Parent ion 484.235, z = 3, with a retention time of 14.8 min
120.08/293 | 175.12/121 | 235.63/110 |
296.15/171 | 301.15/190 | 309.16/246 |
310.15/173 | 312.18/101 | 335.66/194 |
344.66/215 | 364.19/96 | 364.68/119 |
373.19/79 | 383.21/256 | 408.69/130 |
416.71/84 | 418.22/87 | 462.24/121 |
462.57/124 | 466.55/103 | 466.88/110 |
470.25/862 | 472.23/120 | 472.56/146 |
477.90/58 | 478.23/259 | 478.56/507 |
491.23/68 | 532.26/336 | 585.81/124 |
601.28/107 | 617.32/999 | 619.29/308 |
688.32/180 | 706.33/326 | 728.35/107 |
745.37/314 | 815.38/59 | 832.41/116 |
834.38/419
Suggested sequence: RFNNSSQFSAHR
Estimated confidence: 0.99
Modifications: none
Molecular formula: C61H91N23O19
Matched intensity: 85%
Neutral mass: 1449.683 Da
Peaks accounted for: 120.08: imm F, 175.12: y1, 235.63: y4 2+, 301.15: b5-H2O 2+, 309.16: y5 2+, 310.15: b5 2+, 312.18: y2, 344.66: b6-H2O 2+, 364.19: y6-H2O 2+, 364.68: y6-NH3 2+, 373.19: y6 2+, 383.21: y3, 408.69: b7-H2O 2+, 416.71: y7 2+, 418.22: b3, 470.25: y4, 478.23: prec-H2O 3+, 478.56: prec-NH3 3+, 491.23: b8 2+, 532.26: b4, 601.28: b5-H2O, 617.32: y5, 619.29: b5, 688.32: b6-H2O, 706.33: b6, 728.35: y6-NH3, 745.37: y6, 815.38: y7-NH3, 832.41: y7, 834.38: b7

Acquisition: Sample details: run type: standard. Fragmentation | HCD. Material: synthetic peptides.